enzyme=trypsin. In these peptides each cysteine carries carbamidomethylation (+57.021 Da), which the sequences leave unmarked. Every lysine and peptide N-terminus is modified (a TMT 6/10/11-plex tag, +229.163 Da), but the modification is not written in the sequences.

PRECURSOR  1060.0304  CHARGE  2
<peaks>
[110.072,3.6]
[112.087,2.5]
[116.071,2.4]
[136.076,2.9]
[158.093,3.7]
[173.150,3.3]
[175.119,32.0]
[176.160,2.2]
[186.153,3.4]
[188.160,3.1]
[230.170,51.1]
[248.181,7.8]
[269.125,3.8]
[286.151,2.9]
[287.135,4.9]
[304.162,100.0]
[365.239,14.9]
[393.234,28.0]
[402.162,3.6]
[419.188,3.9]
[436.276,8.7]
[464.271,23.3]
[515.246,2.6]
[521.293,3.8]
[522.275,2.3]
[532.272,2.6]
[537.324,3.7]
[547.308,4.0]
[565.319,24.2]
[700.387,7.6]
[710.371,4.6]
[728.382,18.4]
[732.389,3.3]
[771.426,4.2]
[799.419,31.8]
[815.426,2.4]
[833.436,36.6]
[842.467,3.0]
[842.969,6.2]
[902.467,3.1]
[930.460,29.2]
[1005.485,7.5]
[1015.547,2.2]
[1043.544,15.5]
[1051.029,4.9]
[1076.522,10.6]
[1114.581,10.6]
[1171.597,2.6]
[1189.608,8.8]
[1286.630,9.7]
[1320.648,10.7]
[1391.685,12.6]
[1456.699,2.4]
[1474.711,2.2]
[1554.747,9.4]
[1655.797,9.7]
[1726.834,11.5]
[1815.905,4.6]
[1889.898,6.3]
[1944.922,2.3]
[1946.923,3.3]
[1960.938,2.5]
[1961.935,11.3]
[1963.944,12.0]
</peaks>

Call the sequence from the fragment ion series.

The precursor m/z of 1060.0304 at charge 2+ translates to a neutral mass of 2118.046 Da.

From a start of water plus a proton (19.018), the y ions read from the C-terminal end:
y1 175.119: +156.101 = R
y2 304.162: +129.043 = E
y3 419.188: +115.026 = D
y4 532.272: +113.084 = L/I
y6 732.389: +200.117 = a gap that fits L/I + S, or T + V (order open)
y7 833.436: +101.047 = T
y9 1005.485: +172.049 = a gap that fits D + G (order open)
y10 1076.522: +71.037 = A
y11 1189.608: +113.086 = L/I
y12 1320.648: +131.040 = M
y13 1391.685: +71.037 = A
y14 1554.747: +163.062 = Y
y15 1655.797: +101.050 = T
y16 1726.834: +71.037 = A
Subtract the last y ion from the whole peptide (MH+): 392.22 = Y with the terminal +229.16

Start at 1.007 (a proton) and follow the b series from the N-terminus:
b1 393.234: +392.227 = Y with the terminal +229.16
b2 464.271: +71.037 = A
b3 565.319: +101.048 = T
b4 728.382: +163.063 = Y
b5 799.419: +71.037 = A
b6 930.460: +131.041 = M
b7 1043.544: +113.084 = L/I
b8 1114.581: +71.037 = A
b9 1171.597: +57.016 = G
b10 1286.630: +115.033 = D
b12 1474.711: +188.081 = a gap that fits G + M, or S + T (order open)
b? 1815.905: +341.194 = a stretch of undetermined residues
Delta mass, final b ion to full peptide (MH+ minus water): 285.14 = a gap that fits E + R, or V + W (order open)

Across the two ladders, b 1474.711 to the complement of y 732.389: 87.04 = S
Across the two ladders, b 1474.711 to the complement of y 532.272: 113.08 = L/I

The matched peptide is YATYAMLAGDTSILDER, calculated mass 2118.051 Da. The masses do not tell L from I, so that choice is not read from the ladders.

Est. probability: 99%
Annotation:
- y1, 175.12
- y2, 304.16
- y3, 419.19
- y4, 532.27
- y6, 732.39
- y7, 833.44
- y9, 1005.49
- y10, 1076.52
- y11, 1189.61
- y12, 1320.65
- y13, 1391.69
- y14, 1554.75
- y15, 1655.80
- y16, 1726.83
- b1, 393.23
- b2, 464.27
- b3, 565.32
- b4, 728.38
- b5, 799.42
- b6, 930.46
- b7, 1043.54
- b8, 1114.58
- b9, 1171.60
- b10, 1286.63
- b12, 1474.71
- b15, 1815.91
- y1-NH3, 158.09
- y2-H2O, 286.15
- y2-NH3, 287.14
- y3-NH3, 402.16
- y4-NH3, 515.25
- y7-H2O, 815.43
- b3-H2O, 547.31
- b4-H2O, 710.37
- b12-H2O, 1456.70
- a1, 365.24
- a2, 436.28
- a3, 537.32
- a4, 700.39
- a5, 771.43
- a6, 902.47
- a7, 1015.55
- parent-H2O^2, 1051.03
- R-NH3 immonium, 112.09
- Y immonium, 136.08
- intact tag, 230.17